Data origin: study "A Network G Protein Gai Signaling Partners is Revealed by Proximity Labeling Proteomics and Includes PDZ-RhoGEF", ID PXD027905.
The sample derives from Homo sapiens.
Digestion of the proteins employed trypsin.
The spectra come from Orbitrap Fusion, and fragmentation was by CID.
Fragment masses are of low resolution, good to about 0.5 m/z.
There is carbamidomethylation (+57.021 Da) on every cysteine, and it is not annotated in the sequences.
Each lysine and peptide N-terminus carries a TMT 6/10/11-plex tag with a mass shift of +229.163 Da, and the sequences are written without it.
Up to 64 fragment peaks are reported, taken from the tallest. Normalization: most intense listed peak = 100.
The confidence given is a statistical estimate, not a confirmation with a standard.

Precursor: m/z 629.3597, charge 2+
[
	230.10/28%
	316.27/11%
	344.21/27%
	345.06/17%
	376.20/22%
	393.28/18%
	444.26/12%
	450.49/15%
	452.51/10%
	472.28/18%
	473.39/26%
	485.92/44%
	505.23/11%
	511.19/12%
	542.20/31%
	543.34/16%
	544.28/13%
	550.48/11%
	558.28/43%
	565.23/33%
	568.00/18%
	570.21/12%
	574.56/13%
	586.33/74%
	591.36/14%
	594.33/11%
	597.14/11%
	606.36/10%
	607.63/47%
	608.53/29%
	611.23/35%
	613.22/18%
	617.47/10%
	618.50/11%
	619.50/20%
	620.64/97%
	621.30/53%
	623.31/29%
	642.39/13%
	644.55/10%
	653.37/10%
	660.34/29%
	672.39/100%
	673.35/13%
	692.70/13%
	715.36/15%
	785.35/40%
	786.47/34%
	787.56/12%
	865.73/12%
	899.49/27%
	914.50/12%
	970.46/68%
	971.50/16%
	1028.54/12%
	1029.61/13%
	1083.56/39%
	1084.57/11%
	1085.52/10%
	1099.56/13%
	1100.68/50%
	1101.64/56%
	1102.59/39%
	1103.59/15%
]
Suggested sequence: NQAEINAIR
Certainty: 0.99
Share of listed intensity explained: 45%
Bonds covered: 8 of 8
Taxon: Homo sapiens
Observed mass: 1256.705 Da
Fragment ions: 672.39 (b4), 620.64 (prec-H2O^2), 586.33 (y5), 970.46 (b7), 621.30 (prec-NH3^2), 785.35 (b5), 1083.56 (b8), 786.47 (y7), 344.21 (b1), 899.49 (b6), 473.39 (y4), 472.28 (b2), 971.50 (b7+i), 543.34 (b3), 715.36 (y6), 673.35 (b4+i), 914.50 (y8), 787.56 (y7+i), 444.26 (a2), 1084.57 (b8+i), 316.27 (a1)